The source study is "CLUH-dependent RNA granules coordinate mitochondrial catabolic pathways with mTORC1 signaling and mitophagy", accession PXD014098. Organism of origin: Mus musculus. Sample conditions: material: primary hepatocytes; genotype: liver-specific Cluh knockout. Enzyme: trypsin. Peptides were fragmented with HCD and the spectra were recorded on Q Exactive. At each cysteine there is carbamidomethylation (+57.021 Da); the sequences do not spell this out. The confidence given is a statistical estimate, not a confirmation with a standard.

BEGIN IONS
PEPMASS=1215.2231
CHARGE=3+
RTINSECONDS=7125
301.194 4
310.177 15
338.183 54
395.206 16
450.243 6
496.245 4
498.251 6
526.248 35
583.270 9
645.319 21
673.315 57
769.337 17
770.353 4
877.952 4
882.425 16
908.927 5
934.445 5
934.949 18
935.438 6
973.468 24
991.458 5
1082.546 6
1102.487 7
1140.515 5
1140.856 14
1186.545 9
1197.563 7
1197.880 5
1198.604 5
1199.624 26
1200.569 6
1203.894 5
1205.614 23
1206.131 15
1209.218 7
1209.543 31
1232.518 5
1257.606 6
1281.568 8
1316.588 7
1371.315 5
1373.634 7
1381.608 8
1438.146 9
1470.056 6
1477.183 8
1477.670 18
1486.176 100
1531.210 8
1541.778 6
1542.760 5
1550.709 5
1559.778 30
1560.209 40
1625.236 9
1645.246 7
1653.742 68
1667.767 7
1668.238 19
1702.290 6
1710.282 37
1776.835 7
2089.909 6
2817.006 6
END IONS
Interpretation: SHLGMFPQNSTSEANRDTETGTEASILGESGEYK
Estimated confidence: near certain
Not ruled out: none
Modifications: none
Formula: C151H235N43O60S
Monoisotopic mass: 3642.6380 Da
Mass error: +2.6 ppm
Intensity explained: 65%
Cleavages seen: 17 of 33
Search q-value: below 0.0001
From protein: Peptidyl-tRNA hydrolase 2, mitochondrial (Ptrh2, Q8R2Y8)
Residues: 35-68
Organism: Mus musculus
Neutral mass: 3642.647 Da
Residues whose order the peaks leave open: S1-H2, S10-T11, S12-T20, G21-A24, G28-E29, G31-E32, Y33-K34
Annotation: 310.18 -> y2, 338.18 -> b3, 395.21 -> b4, 496.25 -> y4, 498.25 -> y9^2, 526.25 -> b5, 583.27 -> y5, 645.32 -> a6, 673.32 -> b6, 769.34 -> y7, 770.35 -> b7, 882.43 -> y8, 1082.55 -> y10, 1102.49 -> b20^2, 1200.57 -> b11, 1209.22 -> prec-H2O^3, 1209.54 -> prec-NH3^3, 1281.57 -> b24^2, 1316.59 -> y25^2, 1373.63 -> y26^2, 1381.61 -> b26^2, 1438.15 -> b27^2, 1477.18 -> y28-H2O^2, 1477.67 -> y28-NH3^2, 1486.18 -> y28^2, 1531.21 -> b29^2, 1550.71 -> y29-H2O^2, 1625.24 -> y30^2, 1645.25 -> y31-NH3^2, 1653.74 -> y31^2, 1667.77 -> b32^2, 1710.28 -> y32^2